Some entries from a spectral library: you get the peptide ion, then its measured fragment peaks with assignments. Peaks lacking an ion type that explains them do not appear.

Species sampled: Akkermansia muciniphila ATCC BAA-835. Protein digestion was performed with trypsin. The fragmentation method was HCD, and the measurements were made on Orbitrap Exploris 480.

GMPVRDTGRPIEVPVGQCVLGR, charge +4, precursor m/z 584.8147
101.071	51 = Imm-Q
104.053	141 = Imm-M
158.091	24 = y1-NH3
161.074	33 = a2
169.133	71 = int. PV-CO
175.119	57 = y1
186.087	69 = int. GQ
197.128	35 = int. PV
232.140	75 = y2
254.150	26 = int. PVG
328.197	23 = y3-NH3
345.225	173 = y3
444.293	140 = y4
464.755	56 = y9 2+
547.302	379 = y5
655.338	586 = b12 2+
658.338	36 = y6-NH3
675.360	82 = y6
704.871	1000 = b13 2+
715.356	94 = y7-NH3
716.730	110 = y20 3+
732.382	405 = y7
802.932	263 = b15 2+
831.445	276 = y8
895.473	62 = b17 2+
928.500	30 = y9
946.976	43 = b18 2+
Confidence: 99%